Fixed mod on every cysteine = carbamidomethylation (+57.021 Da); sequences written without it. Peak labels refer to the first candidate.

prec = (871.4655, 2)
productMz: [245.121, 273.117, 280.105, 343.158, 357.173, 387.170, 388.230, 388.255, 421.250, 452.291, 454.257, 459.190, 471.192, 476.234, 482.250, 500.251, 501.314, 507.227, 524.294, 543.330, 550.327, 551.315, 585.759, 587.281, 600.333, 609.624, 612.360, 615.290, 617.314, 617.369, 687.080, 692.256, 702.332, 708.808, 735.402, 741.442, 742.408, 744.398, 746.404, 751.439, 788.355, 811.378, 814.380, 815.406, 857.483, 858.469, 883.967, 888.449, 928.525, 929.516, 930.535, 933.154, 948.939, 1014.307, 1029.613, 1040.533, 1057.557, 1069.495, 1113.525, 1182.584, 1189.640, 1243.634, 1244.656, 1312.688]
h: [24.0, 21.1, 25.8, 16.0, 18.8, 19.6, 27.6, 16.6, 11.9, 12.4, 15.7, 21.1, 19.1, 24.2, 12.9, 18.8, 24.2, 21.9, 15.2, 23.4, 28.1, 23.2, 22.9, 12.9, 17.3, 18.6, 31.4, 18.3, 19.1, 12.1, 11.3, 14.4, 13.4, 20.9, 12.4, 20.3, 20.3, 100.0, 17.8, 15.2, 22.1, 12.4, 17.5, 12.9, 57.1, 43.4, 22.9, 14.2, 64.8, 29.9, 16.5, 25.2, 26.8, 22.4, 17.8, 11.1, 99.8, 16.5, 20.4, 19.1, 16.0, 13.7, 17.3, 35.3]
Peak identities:
ion	m/z
y3 +VNR	388.23
y4 +L	501.31
y6 +EN	744.40
y7 +L	857.48
y8 +A	928.53
y9 +E	1057.56
y10 +W	1243.63
y12++ +LL	735.40
b3 +SGQ	273.12
y9-NH3	1040.53
a3	245.12
LEN internal	357.17
LWEA internal	500.25
Peptide: SGQLLWEALENLVNR
P(correct): 0.99
Modified residues: none; Formula: C77H124N22O24; Theoretical neutral mass: 1740.9159 Da; Mass error: +0.3 ppm; Bond coverage: 8 of 14; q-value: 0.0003; Protein: Inverted formin-2 (Inf2, Q0GNC1); Organism: Mus musculus; Residues whose order the peaks leave open: S1-Q3, E10-N11, V13-R15

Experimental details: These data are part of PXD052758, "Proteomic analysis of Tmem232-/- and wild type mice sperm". Species: Mus musculus. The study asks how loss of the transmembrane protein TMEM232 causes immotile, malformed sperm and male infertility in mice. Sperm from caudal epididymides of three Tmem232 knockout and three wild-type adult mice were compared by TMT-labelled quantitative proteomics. Conditions of this sample: material: sperm from caudal epididymis; time: 8 weeks old; multiplexed genotypes: Tmem232 knockout and wild type. Digested with trypsin. Note that the instrument was timsTOF Pro. The peak lists were processed by MaxQuant, which moves fragments of known charge to their 1+ m/z.